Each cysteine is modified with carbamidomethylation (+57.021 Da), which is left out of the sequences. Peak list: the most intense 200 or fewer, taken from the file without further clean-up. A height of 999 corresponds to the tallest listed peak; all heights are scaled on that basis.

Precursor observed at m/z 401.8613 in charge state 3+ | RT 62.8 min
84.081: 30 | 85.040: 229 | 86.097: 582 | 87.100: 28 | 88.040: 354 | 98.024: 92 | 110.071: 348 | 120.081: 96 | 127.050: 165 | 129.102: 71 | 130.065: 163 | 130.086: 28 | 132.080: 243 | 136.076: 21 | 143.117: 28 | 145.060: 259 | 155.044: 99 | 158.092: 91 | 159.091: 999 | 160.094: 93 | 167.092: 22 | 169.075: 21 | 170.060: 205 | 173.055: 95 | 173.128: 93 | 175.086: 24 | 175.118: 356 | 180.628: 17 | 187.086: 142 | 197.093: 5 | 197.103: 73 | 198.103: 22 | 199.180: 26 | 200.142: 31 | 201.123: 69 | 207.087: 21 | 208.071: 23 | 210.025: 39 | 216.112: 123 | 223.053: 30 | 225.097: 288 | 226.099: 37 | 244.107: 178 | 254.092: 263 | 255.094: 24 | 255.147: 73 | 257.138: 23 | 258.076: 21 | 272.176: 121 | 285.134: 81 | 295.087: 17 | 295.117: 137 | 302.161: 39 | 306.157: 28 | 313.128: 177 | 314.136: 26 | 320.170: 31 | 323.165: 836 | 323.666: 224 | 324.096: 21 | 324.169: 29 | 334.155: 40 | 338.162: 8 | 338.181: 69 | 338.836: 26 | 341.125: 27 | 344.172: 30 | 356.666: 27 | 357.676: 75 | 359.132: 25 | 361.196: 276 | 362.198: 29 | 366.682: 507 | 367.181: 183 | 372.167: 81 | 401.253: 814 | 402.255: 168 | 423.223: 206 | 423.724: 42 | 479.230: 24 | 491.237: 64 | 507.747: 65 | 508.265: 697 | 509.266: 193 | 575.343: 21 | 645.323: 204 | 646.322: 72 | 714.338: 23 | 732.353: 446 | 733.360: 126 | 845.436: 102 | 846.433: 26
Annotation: 159.091: imm. W, 323.165: y4²⁺, 508.265: y3, 86.097: imm. L/I, 366.682: y5²⁺, 732.353: y5, 175.118: y1, 88.040: a1, 110.071: imm. H, 225.097: internal SH, 361.196: y2, 145.060: a2, 323.666: y4²⁺ M+1, 423.223: y6²⁺, 645.323: y4, 509.266: y3 M+1, 367.181: y5²⁺ M+1, 244.107: internal GW, 733.360: y5 M+1, 216.112: internal GW-CO, 845.436: y6, 155.044: b2-H2O, 120.081: imm. F, 173.055: b2, 160.094: imm. W M+1, 173.128: internal LS-CO, 158.092: y1-NH3, 372.167: internal SHF, 285.134: internal HF, 357.676: y5-H2O²⁺, 197.103: internal SH-CO, 646.322: y4 M+1, 201.123: internal LS, 338.181: internal LSH, 507.747: y7-NH3²⁺, 491.237: y3-NH3, 423.724: y6²⁺ M+1, 334.155: internal FW, 226.099: internal SH M+1, 320.170: internal LSH-H2O, 344.172: y2-NH3, 362.198: y2 M+1, 324.169: y4²⁺ M+2, 87.100: imm. L/I M+1, 306.157: internal FW-CO, 341.125: b3-H2O, 846.433: y6 M+1, 359.132: b3, 714.338: y5-H2O, 257.138: internal HF-CO, 207.087: internal SH-H2O
Proposed peptides: {"DGWLSHFWR": 0.99}
Monoisotopic mass: 1202.5621 Da; Precursor mass error: -0.0 ppm; Explained intensity: 71%; Observed mass: 1202.562 Da; Order not shown by the fragments: D1-G2

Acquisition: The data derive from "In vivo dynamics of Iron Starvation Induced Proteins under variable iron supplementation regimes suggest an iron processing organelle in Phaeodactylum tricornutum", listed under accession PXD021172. The material is from Phaeodactylum tricornutum. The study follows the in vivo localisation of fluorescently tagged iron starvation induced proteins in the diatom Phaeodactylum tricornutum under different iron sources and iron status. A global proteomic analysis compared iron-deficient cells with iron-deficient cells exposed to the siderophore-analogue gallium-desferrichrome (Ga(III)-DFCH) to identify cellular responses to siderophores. Conditions of this sample: material: cells. Protein digestion was performed with trypsin. The measurements were made on Q Exactive Plus.